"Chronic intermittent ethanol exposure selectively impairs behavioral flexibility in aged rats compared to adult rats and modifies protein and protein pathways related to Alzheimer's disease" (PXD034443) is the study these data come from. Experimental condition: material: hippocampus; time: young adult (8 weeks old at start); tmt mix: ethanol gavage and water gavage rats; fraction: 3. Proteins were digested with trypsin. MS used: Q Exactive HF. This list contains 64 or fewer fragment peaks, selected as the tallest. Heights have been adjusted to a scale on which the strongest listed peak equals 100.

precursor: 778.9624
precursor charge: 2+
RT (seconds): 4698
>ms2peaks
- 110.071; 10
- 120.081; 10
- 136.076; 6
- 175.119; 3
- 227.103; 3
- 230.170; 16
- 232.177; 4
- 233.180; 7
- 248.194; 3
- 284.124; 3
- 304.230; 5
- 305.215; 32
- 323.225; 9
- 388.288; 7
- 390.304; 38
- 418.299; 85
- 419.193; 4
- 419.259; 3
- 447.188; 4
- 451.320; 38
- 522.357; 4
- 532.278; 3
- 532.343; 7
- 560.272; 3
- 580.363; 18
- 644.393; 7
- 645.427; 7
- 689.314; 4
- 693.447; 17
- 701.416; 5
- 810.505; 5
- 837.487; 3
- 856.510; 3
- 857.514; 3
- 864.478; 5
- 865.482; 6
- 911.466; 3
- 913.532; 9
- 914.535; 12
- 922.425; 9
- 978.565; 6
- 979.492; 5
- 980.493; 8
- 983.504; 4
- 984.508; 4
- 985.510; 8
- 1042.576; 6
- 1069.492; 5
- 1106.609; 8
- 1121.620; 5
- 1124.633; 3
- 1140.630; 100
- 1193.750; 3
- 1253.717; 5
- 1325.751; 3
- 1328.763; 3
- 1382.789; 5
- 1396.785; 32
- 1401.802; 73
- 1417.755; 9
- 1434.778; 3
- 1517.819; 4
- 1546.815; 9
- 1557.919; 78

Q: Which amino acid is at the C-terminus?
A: The residue is lysine (K).

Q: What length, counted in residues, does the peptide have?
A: Number of residues: 8.

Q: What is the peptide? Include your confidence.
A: [TMTpro]-LPEGYLEK[TMTpro]
Confidence in the match: very high

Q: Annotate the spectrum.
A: 451.320 (y1); 580.363 (y2); 693.447 (y3); 856.510 (y4); 913.532 (y5); 1042.576 (y6); 418.299 (b1); 644.393 (b3); 701.416 (b4); 864.478 (b5); 1106.609 (b7); 1121.620 (y7-H2O); 390.304 (a1); 284.124 (int PEG); 447.188 (int PEGY); 560.272 (int PEGYL); 689.314 (int PEGYLE); 136.076 (imm. Y); 305.215 (intact tag); 857.514 (y4 iso1)

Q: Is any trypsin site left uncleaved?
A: Missed sites: 0.

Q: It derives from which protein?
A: Cyclin-dependent kinase 16 (Cdk16, Q63686), residues 126 to 133 (shared; other genes: 1).